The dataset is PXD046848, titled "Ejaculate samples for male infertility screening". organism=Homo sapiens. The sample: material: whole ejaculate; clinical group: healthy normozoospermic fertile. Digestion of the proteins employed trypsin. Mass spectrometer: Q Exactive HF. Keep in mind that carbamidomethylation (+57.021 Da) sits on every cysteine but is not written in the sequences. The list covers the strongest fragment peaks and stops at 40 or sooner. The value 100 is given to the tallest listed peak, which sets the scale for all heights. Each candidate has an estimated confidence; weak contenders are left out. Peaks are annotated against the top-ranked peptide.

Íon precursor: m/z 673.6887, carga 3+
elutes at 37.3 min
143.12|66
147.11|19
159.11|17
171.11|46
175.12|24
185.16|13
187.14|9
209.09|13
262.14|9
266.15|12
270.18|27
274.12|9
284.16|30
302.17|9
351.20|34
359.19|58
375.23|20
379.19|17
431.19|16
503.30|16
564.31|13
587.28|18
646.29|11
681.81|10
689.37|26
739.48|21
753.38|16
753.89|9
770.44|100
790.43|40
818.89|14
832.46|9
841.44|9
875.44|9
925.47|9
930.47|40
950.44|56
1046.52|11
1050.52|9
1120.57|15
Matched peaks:
* 147.11 = y(1) +K
* 262.14 = y(2) +D
* 359.19 = y(3) +P
* 587.28 = y(5) +PM
* 753.38 = y(14)^2+
* 818.89 = y(15)^2+ +M
* 875.44 = y(16)^2+ +L
* 171.11 = b(2) +AV
* 270.18 = b(3) +V
* 143.12 = a(2)
Putative peptide: AVVLMSHLGRPDGVPMPDK
How sure: high
Other candidates: -
Modifications: none | Intensity explained: 31% | Bonds covered: 8 of 18 | Protein's organism: Homo sapiens | Precursor neutral mass: 2018.044 Da